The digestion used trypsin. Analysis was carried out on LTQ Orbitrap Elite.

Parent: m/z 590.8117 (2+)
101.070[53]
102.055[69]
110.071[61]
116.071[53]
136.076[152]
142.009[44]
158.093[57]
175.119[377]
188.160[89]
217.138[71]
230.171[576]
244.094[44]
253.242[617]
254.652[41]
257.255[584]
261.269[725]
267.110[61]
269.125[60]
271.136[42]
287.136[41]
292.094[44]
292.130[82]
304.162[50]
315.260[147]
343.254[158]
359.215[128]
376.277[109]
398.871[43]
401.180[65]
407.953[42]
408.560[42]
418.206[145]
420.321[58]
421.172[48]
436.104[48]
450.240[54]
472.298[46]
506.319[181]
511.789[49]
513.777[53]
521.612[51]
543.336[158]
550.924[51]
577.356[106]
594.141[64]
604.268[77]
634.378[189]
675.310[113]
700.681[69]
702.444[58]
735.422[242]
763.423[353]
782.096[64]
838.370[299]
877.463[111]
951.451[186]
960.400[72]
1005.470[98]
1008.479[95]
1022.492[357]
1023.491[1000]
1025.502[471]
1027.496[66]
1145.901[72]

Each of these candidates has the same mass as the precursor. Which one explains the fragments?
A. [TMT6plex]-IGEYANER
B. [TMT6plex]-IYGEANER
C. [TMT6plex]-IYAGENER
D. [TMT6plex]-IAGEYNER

C fits best. Counting the matched b and y ions gives 7 for A, 9 for B, 12 for C and 7 for D.

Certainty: 0.99
Interpreted peaks:
E immonium	102.055
Y immonium	136.076
y1-NH3+	158.093
y1+	175.119
cleaved tag	230.171
y2-NH3+	287.136
internal YAG	292.130
y2+	304.162
a1+	315.260
b1+	343.254
y3-NH3+	401.180
y3+	418.206
internal YAGE	421.172
b2+	506.319
b3+	577.356
y5+	604.268
b4+	634.378
y6+	675.310
a5+	735.422
b5+	763.423
y7+	838.370
b6+	877.463